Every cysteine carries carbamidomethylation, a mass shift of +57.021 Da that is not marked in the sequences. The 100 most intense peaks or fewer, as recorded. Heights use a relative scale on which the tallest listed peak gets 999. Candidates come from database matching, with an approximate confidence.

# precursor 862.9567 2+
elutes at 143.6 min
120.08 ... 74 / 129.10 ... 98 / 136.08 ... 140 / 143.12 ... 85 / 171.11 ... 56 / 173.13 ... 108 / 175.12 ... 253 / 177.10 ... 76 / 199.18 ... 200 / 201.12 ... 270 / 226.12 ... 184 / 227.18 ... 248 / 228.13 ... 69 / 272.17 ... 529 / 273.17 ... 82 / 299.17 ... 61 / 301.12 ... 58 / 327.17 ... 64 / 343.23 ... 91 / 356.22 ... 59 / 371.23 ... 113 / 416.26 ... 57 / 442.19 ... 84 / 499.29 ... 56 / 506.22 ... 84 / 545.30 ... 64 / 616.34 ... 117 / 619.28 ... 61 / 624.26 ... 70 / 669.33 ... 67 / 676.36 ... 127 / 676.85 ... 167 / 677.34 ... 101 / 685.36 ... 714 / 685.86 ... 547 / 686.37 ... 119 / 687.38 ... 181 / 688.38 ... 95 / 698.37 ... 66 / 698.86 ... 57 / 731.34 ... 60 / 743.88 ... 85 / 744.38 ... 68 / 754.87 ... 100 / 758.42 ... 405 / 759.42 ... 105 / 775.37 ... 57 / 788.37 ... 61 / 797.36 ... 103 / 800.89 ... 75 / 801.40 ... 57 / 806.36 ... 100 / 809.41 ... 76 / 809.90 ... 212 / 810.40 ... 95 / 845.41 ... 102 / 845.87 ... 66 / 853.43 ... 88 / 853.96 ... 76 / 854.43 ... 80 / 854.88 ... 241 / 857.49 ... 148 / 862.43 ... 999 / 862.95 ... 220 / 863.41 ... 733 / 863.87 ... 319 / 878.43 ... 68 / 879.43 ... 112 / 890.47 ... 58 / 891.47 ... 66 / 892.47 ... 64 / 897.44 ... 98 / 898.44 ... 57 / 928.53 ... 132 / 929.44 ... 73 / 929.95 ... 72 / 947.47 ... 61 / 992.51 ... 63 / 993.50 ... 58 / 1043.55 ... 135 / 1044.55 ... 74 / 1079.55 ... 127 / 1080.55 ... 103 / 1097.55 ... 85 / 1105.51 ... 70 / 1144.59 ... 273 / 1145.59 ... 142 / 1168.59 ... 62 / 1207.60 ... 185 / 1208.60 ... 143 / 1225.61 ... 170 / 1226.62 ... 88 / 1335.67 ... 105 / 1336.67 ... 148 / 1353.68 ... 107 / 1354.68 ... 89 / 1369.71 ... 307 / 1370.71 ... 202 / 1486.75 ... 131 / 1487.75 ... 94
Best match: LLEPQTDAVAAAELQR 90%
Modifications: none
Monoisotopic mass: 1723.9105 Da
Neutral mass: 1723.899 Da
Stretches of unproven order: P4-Q5, L14-Q15
Identified fragments: 685.36 y13 2+, 685.86 y13 2+ iso1, 758.42 y7, 1369.71 y13, 1144.59 y11, 175.12 y1, 227.18 b2, 1370.71 y13 iso1, 199.18 a2, 687.38 y6, 676.85 y13-NH3 2+, 857.49 y8, 1145.59 y11 iso1, 1043.55 y10, 928.53 y9, 676.36 y13-H2O 2+, 686.37 y13 2+ iso2, 616.34 y5, 759.42 y7 iso1, 688.38 y6 iso1, 442.19 int. PQTD, 853.96 prec-H2O 2+, 1044.55 y10 iso1, 545.30 y4, 327.17 int. PQT, 356.22 b3, 416.26 y3

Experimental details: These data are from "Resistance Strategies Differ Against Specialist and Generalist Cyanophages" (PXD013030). Protein cleavage by trypsin. Instrument: Q Exactive (fragmentation by HCD).